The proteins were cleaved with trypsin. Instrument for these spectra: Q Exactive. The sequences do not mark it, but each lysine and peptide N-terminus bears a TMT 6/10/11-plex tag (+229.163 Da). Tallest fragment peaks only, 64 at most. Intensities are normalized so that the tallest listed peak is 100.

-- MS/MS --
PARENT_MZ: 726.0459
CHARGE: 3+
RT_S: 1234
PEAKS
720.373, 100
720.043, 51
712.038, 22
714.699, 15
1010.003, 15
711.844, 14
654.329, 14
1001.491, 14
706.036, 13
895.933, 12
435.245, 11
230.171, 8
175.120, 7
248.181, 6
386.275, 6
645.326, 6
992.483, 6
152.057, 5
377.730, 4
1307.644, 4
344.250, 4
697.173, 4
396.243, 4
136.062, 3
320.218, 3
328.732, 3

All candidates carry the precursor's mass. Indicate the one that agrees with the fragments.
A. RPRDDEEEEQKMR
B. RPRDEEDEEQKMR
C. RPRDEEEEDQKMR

Select A (RPRDDEEEEQKMR). Matched b and y ions per candidate: 10 for A, 8 for B and 8 for C.

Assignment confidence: near certain
Fragment assignments: 175.120 [y1+] | 396.243 [y4++] | 1307.644 [y8+] | 654.329 [y8++] | 711.844 [y9++] | 895.933 [y12++] | 386.275 [b1+] | 320.218 [b3++] | 377.730 [b4++] | 435.245 [b5++] | 645.326 [y8-H2O++] | 720.043 [parent-H2O+++] | 720.373 [parent-NH3+++] | 230.171 [whole tag]